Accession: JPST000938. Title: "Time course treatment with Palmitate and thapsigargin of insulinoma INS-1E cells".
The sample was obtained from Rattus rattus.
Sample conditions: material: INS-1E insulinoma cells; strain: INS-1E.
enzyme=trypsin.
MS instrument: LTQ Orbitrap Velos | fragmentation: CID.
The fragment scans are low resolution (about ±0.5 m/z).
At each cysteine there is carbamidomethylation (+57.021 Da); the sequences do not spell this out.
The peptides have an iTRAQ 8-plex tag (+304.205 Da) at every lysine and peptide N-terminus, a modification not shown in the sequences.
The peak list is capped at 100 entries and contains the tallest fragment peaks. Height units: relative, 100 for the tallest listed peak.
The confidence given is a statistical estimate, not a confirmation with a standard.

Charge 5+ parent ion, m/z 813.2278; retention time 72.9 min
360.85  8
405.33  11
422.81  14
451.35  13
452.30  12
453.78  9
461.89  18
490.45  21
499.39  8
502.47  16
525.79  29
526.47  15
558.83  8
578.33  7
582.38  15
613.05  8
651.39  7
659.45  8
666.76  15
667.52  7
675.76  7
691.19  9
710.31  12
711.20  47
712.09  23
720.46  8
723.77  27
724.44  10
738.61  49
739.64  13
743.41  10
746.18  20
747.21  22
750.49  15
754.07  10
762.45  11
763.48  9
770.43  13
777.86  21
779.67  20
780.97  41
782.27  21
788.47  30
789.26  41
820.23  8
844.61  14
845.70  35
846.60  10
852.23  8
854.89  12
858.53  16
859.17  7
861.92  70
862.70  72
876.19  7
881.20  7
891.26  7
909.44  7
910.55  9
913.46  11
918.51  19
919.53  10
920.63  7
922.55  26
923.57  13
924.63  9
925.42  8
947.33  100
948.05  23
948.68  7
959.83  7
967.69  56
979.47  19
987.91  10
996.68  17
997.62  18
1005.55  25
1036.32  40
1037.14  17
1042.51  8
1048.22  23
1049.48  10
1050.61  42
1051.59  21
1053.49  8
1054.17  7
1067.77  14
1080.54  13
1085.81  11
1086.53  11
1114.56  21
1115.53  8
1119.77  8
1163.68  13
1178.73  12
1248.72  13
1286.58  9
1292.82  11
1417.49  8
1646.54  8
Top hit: unassigned
Observed mass: 4061.103 Da